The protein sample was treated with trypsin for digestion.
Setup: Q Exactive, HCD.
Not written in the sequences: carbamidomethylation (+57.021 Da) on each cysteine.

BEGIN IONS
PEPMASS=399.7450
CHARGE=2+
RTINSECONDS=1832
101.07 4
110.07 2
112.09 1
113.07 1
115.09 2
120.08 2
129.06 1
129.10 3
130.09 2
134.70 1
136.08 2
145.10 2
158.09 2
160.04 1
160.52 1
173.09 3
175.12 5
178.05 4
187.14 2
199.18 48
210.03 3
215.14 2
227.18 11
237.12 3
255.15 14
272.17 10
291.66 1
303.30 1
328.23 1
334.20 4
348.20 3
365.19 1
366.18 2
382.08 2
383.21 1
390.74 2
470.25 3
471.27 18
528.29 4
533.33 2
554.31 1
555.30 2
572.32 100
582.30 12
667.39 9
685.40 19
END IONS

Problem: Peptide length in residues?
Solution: 7 residues.

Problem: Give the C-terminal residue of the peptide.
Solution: Residue: arginine (R).

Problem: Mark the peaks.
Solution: 175.12 = y(1), 471.27 = y(4), 572.32 = y(5), 685.40 = y(6), 227.18 = b(2), 158.09 = y(1)-NH3, 554.31 = y(5)-H2O, 667.39 = y(6)-H2O, 334.20 = y(6)-H2O²⁺, 199.18 = a(2), 390.74 = precursor-H2O²⁺, 187.14 = int(LT-CO), 215.14 = int(LT), 101.07 = Imm-Q, 112.09 = Imm-R-NH3

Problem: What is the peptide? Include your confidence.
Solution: LLTPAQR
Posterior probability: 0.95

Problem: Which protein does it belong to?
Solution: Zinc finger protein 25 (ZNF25, P17030), residues 24 to 30.

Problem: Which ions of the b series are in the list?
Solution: b2.